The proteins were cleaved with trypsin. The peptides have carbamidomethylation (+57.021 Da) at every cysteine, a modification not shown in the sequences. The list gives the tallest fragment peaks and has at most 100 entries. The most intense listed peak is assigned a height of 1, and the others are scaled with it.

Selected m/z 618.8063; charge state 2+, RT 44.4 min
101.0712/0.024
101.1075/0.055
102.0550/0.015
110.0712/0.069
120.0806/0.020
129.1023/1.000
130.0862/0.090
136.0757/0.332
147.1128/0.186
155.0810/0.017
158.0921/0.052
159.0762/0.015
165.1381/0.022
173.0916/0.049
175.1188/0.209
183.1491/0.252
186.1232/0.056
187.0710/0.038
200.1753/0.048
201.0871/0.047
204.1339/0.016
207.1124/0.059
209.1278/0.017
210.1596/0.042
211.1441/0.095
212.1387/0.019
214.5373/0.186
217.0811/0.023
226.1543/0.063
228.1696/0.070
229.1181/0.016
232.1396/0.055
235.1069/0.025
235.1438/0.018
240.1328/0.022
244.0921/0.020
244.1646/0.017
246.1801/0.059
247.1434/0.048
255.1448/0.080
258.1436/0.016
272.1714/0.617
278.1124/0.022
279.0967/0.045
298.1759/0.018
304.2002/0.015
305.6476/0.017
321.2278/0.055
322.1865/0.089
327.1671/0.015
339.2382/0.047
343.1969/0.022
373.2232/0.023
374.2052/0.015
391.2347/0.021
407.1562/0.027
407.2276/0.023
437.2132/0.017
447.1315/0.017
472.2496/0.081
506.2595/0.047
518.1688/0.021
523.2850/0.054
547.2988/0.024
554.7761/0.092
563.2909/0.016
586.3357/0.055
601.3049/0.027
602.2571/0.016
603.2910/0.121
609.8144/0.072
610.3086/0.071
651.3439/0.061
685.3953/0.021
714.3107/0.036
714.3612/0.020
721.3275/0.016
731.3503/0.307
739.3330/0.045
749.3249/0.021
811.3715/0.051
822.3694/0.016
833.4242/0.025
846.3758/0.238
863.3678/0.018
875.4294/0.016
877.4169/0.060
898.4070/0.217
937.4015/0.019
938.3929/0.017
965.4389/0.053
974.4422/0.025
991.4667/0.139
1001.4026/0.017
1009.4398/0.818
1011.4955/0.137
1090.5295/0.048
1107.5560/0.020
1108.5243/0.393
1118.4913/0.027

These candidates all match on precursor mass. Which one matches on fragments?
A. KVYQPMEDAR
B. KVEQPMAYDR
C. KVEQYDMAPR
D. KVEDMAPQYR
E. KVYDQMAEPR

KVYDQMAEPR, option E. Matched b and y fragment ions: 7 for A, 4 for B, 6 for C, 7 for D and 11 for E.

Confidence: near certain, 99%
Fragment matches: 175.1188 [y1]; 272.1714 [y2]; 472.2496 [y4]; 603.2910 [y5]; 731.3503 [y6]; 846.3758 [y7]; 1009.4398 [y8]; 228.1696 [b2]; 391.2347 [b3]; 506.2595 [b4]; 965.4389 [b8]; 158.0921 [y1-NH3]; 255.1448 [y2-NH3]; 210.1596 [b2-H2O]; 211.1441 [b2-NH3]; 373.2232 [b3-H2O]; 374.2052 [b3-NH3]; 101.1075 [a1]; 200.1753 [a2]; 173.0916 [internal-AE-CO]; 201.0871 [internal-AE]; 244.0921 [internal-DQ]; 279.0967 [internal-YD]; 407.1562 [internal-YDQ]; 101.0712 [Q immonium]; 102.0550 [E immonium]; 136.0757 [Y immonium]